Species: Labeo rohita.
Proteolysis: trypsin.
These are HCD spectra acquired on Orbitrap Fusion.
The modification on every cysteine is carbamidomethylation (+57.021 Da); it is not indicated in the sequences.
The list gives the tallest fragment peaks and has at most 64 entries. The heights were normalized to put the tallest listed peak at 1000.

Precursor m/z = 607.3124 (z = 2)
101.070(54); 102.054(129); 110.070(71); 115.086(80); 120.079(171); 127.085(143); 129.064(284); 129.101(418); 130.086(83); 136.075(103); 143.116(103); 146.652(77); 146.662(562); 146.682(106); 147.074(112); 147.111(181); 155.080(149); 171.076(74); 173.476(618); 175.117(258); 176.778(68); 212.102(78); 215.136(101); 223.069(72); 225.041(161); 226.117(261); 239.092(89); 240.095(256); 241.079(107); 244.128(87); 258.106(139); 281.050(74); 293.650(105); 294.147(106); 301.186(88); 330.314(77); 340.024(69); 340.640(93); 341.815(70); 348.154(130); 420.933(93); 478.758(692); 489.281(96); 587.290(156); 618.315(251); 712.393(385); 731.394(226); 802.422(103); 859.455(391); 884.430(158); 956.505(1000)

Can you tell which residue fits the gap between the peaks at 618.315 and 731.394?
For a gap of 113.079, the match is leucine or isoleucine (L/I), with residue mass 113.084.

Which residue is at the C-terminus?
Arginine (R).

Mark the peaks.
{"956.505": "y9", "478.758": "y9²⁺", "859.455": "y8", "226.117": "int(PGA)", "175.117": "y1", "240.095": "b2-H2O", "618.315": "y5", "731.394": "y6", "258.106": "b2", "102.054": "a1", "241.079": "b2-NH3", "101.070": "immonium Q"}

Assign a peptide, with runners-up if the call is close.
EQPGALEVSQR (99%)

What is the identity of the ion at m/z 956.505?
m/z 956.505 corresponds to y9, i.e. the last 9 residues (PGALEVSQR), charge 1+.

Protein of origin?
Trimeric intracellular cation channel type B (ROHU_025970, A0A498LQX5), residues 39 to 49.